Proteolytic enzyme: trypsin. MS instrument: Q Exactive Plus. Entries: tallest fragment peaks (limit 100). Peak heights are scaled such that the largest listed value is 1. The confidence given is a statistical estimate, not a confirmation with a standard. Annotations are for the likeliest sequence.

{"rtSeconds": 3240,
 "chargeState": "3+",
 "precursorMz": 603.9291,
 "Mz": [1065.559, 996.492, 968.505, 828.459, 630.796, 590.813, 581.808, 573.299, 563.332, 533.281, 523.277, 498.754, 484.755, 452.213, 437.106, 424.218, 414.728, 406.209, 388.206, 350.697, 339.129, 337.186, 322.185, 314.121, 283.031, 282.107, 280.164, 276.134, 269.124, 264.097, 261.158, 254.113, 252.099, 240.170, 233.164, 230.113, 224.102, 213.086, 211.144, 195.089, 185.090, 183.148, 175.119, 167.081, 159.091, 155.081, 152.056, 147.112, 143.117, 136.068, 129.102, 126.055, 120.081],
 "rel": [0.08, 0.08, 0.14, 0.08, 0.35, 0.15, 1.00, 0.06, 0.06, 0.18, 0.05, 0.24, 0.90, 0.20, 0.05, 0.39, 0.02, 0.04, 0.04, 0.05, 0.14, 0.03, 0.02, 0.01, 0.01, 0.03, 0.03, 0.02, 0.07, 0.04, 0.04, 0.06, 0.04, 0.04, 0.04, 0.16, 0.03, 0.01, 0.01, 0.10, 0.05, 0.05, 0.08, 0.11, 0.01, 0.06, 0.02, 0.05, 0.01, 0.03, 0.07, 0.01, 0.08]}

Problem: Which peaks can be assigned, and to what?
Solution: y1 +R at 175.119, y2 +F at 322.185, y4 +QL at 563.332, y5++ +H at 350.697, y7 +GA at 828.459, y7++ at 414.728, y11++ at 630.796, b2 +DS[+79.9663] at 283.031, b4 +PG at 437.106, y7-NH3++ at 406.209, y9-H3PO4 at 968.505, y9-H3PO4++ at 484.755, y10-H3PO4 at 1065.559, y10-H3PO4++ at 533.281, y11-H3PO4++ at 581.808, b3-H3PO4 at 282.107, b4-H3PO4 at 339.129, b5-H3PO4 at 452.213, PG internal at 155.081, IP-CO internal at 183.148, IP internal at 211.144, LF-CO internal at 233.164, LF internal at 261.158, imm(F) at 120.081

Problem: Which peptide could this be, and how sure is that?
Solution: DS[+79.9663]PGIPPS[+79.9663]AGAHQLFR
Match confidence: 0.99
Close rivals: n/a

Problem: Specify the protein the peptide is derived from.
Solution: Ribosomal protein S6 kinase alpha-1 (RPS6KA1, Q15418), residues 362 to 377.

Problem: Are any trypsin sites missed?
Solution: No missed cleavages.

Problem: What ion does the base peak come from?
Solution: The identity of the m/z 581.808 peak is y11-H3PO4++: the last 11 residues (PPSAGAHQLFR), charge 2+ after loss of phosphoric acid.